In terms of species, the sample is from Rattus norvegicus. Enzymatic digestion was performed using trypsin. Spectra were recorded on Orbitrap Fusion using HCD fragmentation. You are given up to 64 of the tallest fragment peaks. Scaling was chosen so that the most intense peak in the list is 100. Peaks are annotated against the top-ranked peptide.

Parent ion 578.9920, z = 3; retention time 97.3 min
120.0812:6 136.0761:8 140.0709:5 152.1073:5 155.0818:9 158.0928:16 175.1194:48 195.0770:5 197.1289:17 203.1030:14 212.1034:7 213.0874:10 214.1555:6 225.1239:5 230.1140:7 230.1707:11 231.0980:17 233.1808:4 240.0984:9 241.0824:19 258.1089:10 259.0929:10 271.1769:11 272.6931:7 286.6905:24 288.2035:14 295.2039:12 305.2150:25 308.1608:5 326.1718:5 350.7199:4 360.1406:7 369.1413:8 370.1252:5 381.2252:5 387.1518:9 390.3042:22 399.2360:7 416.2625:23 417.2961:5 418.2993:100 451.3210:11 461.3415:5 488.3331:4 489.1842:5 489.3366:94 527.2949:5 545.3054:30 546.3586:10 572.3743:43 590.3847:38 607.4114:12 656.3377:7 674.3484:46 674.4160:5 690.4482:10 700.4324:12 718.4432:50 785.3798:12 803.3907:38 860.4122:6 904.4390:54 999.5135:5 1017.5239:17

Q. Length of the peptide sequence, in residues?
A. Peptide length = 12 residues.

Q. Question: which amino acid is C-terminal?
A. R, that is, arginine.

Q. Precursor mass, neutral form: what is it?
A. It comes to 1733.954 Da, via (m/z − 1.00728) × 3.

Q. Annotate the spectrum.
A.
mz,ion
158.0928,y1-NH3
175.1194,y1
203.1030,internal TE-CO
212.1034,internal TQ-H2O
213.0874,internal TE-H2O
230.1140,internal TQ
231.0980,internal TE
240.0984,internal EQ-H2O
241.0824,internal EE-H2O
258.1089,internal EQ
259.0929,internal EE
271.1769,y2-NH3
288.2035,y2
305.2150,whole tag
360.1406,internal TEE
369.1413,internal EEQ-H2O
387.1518,internal EEQ
390.3042,a1
399.2360,y3-NH3
416.2625,y3
418.2993,b1
461.3415,a2
489.1842,internal TEEE
489.3366,b2
527.2949,y4-H2O
545.3054,y4
572.3743,b3-H2O
590.3847,b3
656.3377,y5-H2O
674.3484,y5
690.4482,a4
700.4324,b4-H2O
718.4432,b4
785.3798,y6-H2O
803.3907,y6
904.4390,y7
999.5135,y8-H2O
1017.5239,y8

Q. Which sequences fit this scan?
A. (+304.21)-LATQLTEEEQIR (confident, 99%)

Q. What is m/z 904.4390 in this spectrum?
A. It is y7 at m/z 904.4390: the last 7 residues (TEEEQIR), charge 1+.

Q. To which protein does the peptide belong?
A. RING finger protein 11 (Rnf11, A6JYZ1), residues 58 to 69; the same sequence is also encoded elsewhere (other genes: 2).

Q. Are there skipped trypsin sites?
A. The peptide contains none.